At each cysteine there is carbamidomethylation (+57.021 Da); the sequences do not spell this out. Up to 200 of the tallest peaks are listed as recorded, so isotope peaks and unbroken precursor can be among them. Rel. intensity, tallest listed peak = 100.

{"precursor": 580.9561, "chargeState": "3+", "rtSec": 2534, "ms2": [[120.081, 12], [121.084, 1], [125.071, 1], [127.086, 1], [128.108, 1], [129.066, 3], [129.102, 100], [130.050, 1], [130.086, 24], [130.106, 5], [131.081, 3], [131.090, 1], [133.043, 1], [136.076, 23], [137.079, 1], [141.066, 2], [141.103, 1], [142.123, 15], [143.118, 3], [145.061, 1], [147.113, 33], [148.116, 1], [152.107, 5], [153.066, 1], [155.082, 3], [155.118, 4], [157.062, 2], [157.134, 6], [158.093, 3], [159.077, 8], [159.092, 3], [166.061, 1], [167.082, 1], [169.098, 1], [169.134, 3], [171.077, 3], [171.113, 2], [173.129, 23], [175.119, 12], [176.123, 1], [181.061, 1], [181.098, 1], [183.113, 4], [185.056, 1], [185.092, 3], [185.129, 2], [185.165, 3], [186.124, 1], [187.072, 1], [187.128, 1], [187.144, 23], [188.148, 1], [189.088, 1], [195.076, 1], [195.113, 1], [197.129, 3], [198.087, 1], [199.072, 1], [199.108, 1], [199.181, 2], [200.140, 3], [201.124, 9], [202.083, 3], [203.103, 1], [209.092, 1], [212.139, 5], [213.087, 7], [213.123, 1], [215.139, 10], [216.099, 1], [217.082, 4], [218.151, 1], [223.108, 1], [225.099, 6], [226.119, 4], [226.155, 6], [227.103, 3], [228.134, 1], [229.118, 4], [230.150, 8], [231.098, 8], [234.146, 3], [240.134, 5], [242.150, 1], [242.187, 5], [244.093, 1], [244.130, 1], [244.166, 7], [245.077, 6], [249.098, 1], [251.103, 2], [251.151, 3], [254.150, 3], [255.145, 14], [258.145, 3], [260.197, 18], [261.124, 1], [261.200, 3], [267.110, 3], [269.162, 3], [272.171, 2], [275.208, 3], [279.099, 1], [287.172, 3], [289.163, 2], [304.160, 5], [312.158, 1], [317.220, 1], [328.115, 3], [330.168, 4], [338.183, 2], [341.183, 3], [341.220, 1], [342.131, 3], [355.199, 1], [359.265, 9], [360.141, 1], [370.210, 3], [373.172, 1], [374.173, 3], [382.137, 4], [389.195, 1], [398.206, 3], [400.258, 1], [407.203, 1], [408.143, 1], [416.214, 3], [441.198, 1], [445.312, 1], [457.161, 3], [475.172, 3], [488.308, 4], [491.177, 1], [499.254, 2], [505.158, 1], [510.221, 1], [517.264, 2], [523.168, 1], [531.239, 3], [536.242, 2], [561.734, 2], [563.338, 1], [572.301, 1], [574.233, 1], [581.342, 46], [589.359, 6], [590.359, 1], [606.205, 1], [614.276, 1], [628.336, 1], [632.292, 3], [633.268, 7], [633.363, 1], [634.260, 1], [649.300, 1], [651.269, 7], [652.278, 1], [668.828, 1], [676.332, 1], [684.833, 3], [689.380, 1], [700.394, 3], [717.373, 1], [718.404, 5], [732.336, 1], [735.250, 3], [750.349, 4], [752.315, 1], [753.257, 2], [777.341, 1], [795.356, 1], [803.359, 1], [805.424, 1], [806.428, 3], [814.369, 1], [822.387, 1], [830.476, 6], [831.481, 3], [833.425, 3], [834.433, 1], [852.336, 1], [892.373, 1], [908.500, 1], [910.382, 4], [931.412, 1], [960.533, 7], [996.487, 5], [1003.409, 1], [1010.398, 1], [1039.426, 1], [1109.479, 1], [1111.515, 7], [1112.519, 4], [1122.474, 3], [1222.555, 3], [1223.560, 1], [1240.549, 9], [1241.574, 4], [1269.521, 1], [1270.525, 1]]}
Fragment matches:
147.113: y1 +K
260.197: y2 +L
359.265: y3 +V
488.308: y4 +E
589.359: y5 +T
718.404: y6 +E
833.425: y7 +D
996.487: y8 +Y
1111.515: y9 +D
1240.549: y10 +E
684.833: y11^2+ +K
215.139: b2 +IT
129.102: y1-H2O
130.086: y1-NH3
242.187: y2-H2O
700.394: y6-H2O
1222.555: y10-H2O
197.129: b2-H2O
254.150: b3-H2O
355.199: b4-H2O
242.150: b5-H2O^2+
732.336: b13-H2O^2+
187.144: a2
244.166: a3
269.162: internal-GTK-H2O
287.172: internal-GTK
312.158: internal-TEV-H2O
330.168: internal-TEV
342.131: internal-ETE-H2O
360.141: internal-ETE
373.172: internal-KED
408.143: internal-EDY
416.214: internal-GTKE
523.168: internal-EDYD
136.076: immonium Y
130.106: y1-H2O iso1
131.090: y1-NH3 iso1
137.079: immonium Y iso1
148.116: y1 iso1
188.148: a2 iso1
261.200: y2 iso1
590.359: y5 iso1
834.433: y7 iso1
1112.519: y9 iso1
1223.560: y10-H2O iso1
Leading candidate: ITGTKEDYDETEVLK
Match probability: 0.99
Chemical formula: C75H121N17O30
Mass error: -0.0 ppm
Intensity explained: 42%
Bonds covered: 12 of 14
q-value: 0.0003

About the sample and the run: The sample was sourced from Treponema denticola ATCC 35405. Sample details: strain: ATCC 35405. Proteins were subjected to digestion with trypsin. The peptides were measured on Q Exactive.